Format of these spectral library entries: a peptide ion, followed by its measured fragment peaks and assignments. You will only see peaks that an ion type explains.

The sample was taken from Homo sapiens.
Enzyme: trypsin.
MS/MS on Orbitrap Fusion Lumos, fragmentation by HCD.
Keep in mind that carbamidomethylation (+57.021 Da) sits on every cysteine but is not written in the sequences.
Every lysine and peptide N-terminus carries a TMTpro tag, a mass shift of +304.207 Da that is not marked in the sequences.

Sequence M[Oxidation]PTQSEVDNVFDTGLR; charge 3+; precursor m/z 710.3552
120.081 3 immonium F
158.092 3 y1-NH3
171.112 11 int(GL)
175.119 13 y1
181.097 9 int(PT-H2O)
189.087 5 int(SE-CO)
199.071 8 int(SE-H2O)
199.107 3 int(PT)
215.102 2 int(VD)
217.081 6 int(SE)
230.077 6 int(DN)
305.214 8 intact tag
309.155 6 int(PTQ-H2O)
327.166 5 int(PTQ)
329.145 6 int(VDN)
345.224 8 y3
428.261 3 y4-H2O
429.245 4 y4-NH3
431.176 2 int(SEVD)
446.272 63 y4
452.250 100 b1
543.242 3 int(PTQSE)
544.272 3 y5-NH3
549.303 2 b2
561.299 15 y5
586.352 8 b3-CH4SO
622.354 2 a3
632.340 10 b3-H2O
650.350 26 b3
690.355 3 y6-H2O
708.367 67 y6
714.411 7 b4-CH4SO
760.397 2 b4-H2O
778.409 20 b4
801.443 2 b5-CH4SO
807.436 13 y7
847.431 4 b5-H2O
865.441 7 b5
904.451 4 y8-NH3
921.479 28 y8
930.485 9 b6-CH4SO
976.471 3 b6-H2O
994.483 20 b6
1018.495 4 y9-H2O
1019.479 10 y9-NH3
1036.506 53 y9
1093.551 2 b7
1118.549 4 y10-NH3
1135.573 28 y10
1208.579 5 b8
1246.609 3 y11-H2O
1247.594 4 y11-NH3
1264.617 6 y11
1322.621 3 b9
1334.624 6 y12-NH3
1351.650 16 y12
1462.689 3 y13-NH3
1479.706 3 y13
Match probability: 0.99

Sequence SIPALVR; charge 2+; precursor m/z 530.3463
157.109 2 y1-H2O
158.093 11 y1-NH3
175.119 100 y1
257.161 19 y2-NH3
274.188 6 y2
282.181 19 int(IPA)
305.214 4 intact tag
364.252 2 a1
370.245 8 y3-NH3
381.250 14 int(PALV)
387.272 5 y3
392.247 26 b1
458.309 3 y4
477.336 9 a2
487.321 8 b2-H2O
505.331 64 b2
521.341 10 p-H2O++
538.335 37 y5-NH3
555.362 31 y5
602.383 3 b3
645.426 7 a4
651.419 3 y6-NH3
668.446 12 y6
673.421 84 b4
758.510 10 a5
786.505 59 b5
885.574 10 b6
Match probability: 0.90
Alternatives: SLPAIVR - 0.10

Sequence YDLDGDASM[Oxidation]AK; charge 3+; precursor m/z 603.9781
136.076 7 immonium Y
145.061 2 int(DG-CO)
173.056 3 int(DG)
191.085 5 int(M[Oxidation]A-CO)
201.123 3 int(DL-CO)
219.080 2 int(M[Oxidation]A)
229.118 6 int(DL)
235.075 6 int(SM[Oxidation])
244.093 2 int(GDA)
288.082 12 int(DGD)
303.201 12 y3-CH4SO++
305.214 10 intact tag
306.112 3 int(ASM[Oxidation])
335.200 8 y3++
344.145 3 int(DLD)
346.717 12 y4-CH4SO++
378.716 3 y4++
401.166 3 int(DLDG)
440.283 4 a1
451.320 79 y1
468.278 22 b1
522.358 100 y2
582.646 5 p-CH4SO+++
583.305 74 b2
668.396 2 a3
669.394 15 y3
692.427 15 y4-CH4SO
696.389 47 b3
756.425 12 y4
763.463 2 y5-CH4SO
793.401 2 b4-H2O
811.416 33 b4
827.462 2 y5
868.438 16 b5
965.453 7 b6-H2O
983.465 68 b6
1026.506 3 a7
1036.490 2 b7-H2O
1054.501 17 b7
1113.538 3 a8
1123.523 17 b8-H2O
1141.534 6 b8
Match probability: 0.99

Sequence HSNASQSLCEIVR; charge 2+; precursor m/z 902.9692
158.092 7 y1-NH3
175.119 34 y1
274.187 7 y2
290.080 6 int(CE)
305.214 22 intact tag
387.271 20 y3
403.165 5 int(LCE)
414.279 23 a1
442.274 50 b1
465.245 4 b6++
499.752 13 b7-H2O++
508.759 8 b7++
511.296 4 b2-H2O
516.314 8 y4
529.306 15 b2
556.295 12 b8-H2O++
643.349 21 b3
645.314 7 b9++
676.344 10 y5
686.391 6 a4
709.837 21 b10++
714.386 11 b4
766.382 4 b11++
789.430 4 y6
801.420 12 b5
876.461 13 y7
893.962 46 p-H2O++
929.478 12 b6
998.491 4 b7-H2O
1004.521 9 y8
1016.506 6 b7
1091.553 24 y9
1101.600 5 a8
1111.579 5 b8-H2O
1129.589 11 b8
1162.589 21 y10
1259.609 7 y11-NH3
1276.632 37 y11
1289.614 4 b9
1345.657 7 y12-H2O
1346.642 4 y12-NH3
1363.665 100 y12
1418.670 11 b10
1531.758 6 b11
Match probability: 0.99

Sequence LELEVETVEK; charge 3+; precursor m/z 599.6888
173.128 9 int(TV-CO)
183.112 3 int(TV-H2O)
201.123 6 int(TV)
229.118 7 int(EV)
243.134 3 int(EL)
281.679 3 y2-H2O++
305.214 4 intact tag
312.155 11 int(VET-H2O)
330.166 2 int(VET)
390.303 2 a1
418.298 9 b1
451.320 35 y1
519.347 2 a2
547.341 26 b2
562.352 10 y2-H2O
580.363 70 y2
632.430 2 a3
642.415 1 b3-H2O
660.425 30 b3
679.431 15 y3
761.473 5 a4
771.456 2 b4-H2O
780.479 12 y4
789.468 100 b4
860.541 2 a5
870.526 2 b5-H2O
888.536 23 b5
891.512 3 y5-H2O
909.521 4 y5
989.584 1 a6
1017.579 12 b6
1100.615 13 b7-H2O
1118.626 3 b7
Match probability: 0.99

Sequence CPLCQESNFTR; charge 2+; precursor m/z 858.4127
120.081 3 immonium F
158.092 3 y1-NH3
175.119 18 y1
259.140 5 y2-NH3
276.167 3 y2
305.215 9 intact tag
371.175 4 int(PLC)
423.234 3 y3
437.251 24 a1
465.246 53 b1
607.283 3 y5-NH3
624.310 29 y5
628.277 8 int(PLCQE)
647.387 2 a3
675.383 15 b3
753.352 7 y6
835.413 10 b4
849.412 5 p-H2O++
849.902 10 p-NH3++
864.383 3 y7-NH3
881.411 7 y7
963.472 5 b5
1024.414 2 y8-NH3
1041.442 16 y8
1064.521 4 a6
1092.514 8 b6
1179.544 3 b7
1233.575 3 y10-H2O
1234.554 6 y10-NH3
1251.580 100 y10
1293.588 4 b8
1440.664 4 b9
Match probability: 0.99